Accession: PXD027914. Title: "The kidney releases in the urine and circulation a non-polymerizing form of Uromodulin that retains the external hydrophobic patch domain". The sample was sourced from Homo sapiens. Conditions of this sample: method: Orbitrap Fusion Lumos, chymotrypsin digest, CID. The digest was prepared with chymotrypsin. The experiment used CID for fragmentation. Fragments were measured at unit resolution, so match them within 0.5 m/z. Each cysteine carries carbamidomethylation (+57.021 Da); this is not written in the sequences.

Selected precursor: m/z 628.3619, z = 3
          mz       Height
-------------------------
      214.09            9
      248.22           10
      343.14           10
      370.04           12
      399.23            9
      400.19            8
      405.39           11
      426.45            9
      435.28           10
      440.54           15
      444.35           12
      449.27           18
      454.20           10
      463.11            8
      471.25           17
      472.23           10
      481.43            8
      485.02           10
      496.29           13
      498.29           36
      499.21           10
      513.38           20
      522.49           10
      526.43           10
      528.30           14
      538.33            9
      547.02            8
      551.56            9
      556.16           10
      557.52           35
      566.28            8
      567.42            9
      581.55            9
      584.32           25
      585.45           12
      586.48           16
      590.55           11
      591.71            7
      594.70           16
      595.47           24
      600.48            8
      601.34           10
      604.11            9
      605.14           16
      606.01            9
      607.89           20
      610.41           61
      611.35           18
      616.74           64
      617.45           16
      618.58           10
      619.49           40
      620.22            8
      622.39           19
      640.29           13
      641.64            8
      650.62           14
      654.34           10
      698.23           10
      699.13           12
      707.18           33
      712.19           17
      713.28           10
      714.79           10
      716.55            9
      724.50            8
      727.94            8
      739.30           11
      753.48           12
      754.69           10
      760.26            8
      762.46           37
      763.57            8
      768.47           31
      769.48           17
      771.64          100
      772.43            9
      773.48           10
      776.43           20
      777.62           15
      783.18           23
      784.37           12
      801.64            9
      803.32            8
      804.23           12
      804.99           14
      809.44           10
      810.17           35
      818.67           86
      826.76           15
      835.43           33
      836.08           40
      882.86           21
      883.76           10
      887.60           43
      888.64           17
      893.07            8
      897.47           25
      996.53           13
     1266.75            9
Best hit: VNKEIQNAVNGVKQIKT
Assignment confidence: 99%
Molecular formula: C81H143N25O26; Calculated mass: 1882.0636 Da; Share of listed intensity explained: 35%; Cleavages seen: 11 of 16; Species: Homo sapiens; Precursor neutral mass: 1882.064 Da; Residues whose order the peaks leave open: V1-N2, N7-A8, K13-I15, K16-T17
Peak assignments: y14++ at 771.64, b15++ at 818.67, y8 at 887.60, y15+++ at 557.52, y15++ at 835.43, y13++ at 707.18, b8 at 897.47, b5 or b11++ at 584.32, b8++ at 449.27, b4 at 471.25, y8 iso1 at 888.64, y11++ at 586.48, y5 at 617.45, y12++ at 650.62, b9 at 996.53, y8++ at 444.35, y7 at 773.48, y2 at 248.22, b4-NH3 at 454.20, b7-NH3 or b15-H2O++ at 809.44, b2 at 214.09, b12 at 1266.75, y6 at 716.55, y5-NH3 at 600.48, b5-H2O at 566.28, y12-H2O++ at 641.64